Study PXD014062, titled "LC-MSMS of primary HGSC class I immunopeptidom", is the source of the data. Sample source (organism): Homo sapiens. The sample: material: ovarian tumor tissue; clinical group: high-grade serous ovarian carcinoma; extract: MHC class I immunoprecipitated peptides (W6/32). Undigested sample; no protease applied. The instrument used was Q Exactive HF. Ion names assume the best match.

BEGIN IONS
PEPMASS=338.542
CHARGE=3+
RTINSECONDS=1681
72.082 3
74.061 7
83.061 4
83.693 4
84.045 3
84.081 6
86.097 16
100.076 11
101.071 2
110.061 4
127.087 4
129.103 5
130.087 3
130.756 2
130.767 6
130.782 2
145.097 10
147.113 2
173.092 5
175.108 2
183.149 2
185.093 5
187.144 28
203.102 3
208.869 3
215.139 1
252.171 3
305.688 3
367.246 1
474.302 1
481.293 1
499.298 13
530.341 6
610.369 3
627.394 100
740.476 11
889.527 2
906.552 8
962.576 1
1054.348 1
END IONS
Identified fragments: y5+ (627.394), internal-TL-CO (187.144), immonium L/I (86.097), y6+ (740.476), a2+ (145.097), y1++ (74.061), immonium K-NH3 (84.081), y4+ (530.341), internal-TT-H2O (185.093), y1-H2O+ (129.103), b2+ (173.092), y1-NH3+ (130.087), y5-NH3+ (610.369), y5-NH3++ (305.688), internal-TT (203.102), internal-TT-CO (175.108), y1+ (147.113), internal-TL (215.139), internal-PIR (367.246)
Candidates:
1. ATTLPIRNK	0.99
Mods: none
Formula: C44H80N14O13
Protein's organism: Homo sapiens
Precursor neutral mass: 1012.604 Da
Residues the ladder does not order: A1-T2, I6-N8